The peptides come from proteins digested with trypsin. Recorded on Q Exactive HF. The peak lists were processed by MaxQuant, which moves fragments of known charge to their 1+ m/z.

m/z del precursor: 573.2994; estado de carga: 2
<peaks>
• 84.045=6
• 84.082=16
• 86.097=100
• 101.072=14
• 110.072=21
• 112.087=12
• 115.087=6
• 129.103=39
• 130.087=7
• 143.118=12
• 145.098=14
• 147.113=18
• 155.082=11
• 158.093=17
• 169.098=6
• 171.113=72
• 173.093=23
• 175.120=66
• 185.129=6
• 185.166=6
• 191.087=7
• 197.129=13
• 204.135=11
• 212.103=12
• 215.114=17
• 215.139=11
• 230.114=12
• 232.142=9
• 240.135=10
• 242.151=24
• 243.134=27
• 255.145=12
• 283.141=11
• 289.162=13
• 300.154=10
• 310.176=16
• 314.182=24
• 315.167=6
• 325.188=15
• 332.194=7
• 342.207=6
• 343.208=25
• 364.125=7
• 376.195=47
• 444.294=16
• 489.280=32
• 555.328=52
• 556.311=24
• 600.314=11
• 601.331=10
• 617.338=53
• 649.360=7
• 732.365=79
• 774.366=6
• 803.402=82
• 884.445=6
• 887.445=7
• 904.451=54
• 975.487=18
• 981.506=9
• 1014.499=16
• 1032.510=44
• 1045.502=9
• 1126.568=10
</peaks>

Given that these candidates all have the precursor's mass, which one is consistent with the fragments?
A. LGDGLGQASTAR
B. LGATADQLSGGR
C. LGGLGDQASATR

LGATADQLSGGR (B). Matched b and y ions per candidate: 4 for A, 13 for B and 4 for C.

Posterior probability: 0.99
Interpreted peaks: 84.05 imm. Q-NH3; 86.10 imm. L/I; 101.07 imm. Q; 112.09 imm. R-NH3; 143.12 a2; 145.10 int. AT-CO; 155.08 int. AT-H2O; 158.09 y1-NH3; 171.11 b2; 173.09 int. AT; 175.12 y1; 212.10 int. GAT-H2O; 215.11 y2-NH3; 230.11 int. GAT; 232.14 y2; 242.15 b3; 289.16 y3; 315.17 int. LSGG; 325.19 b4-H2O; 376.20 y4; 489.28 y5; 600.31 y6-NH3; 617.34 y6; 732.37 y7; 803.40 y8; 904.45 y9; 975.49 y10; 1014.50 y11-H2O; 1032.51 y11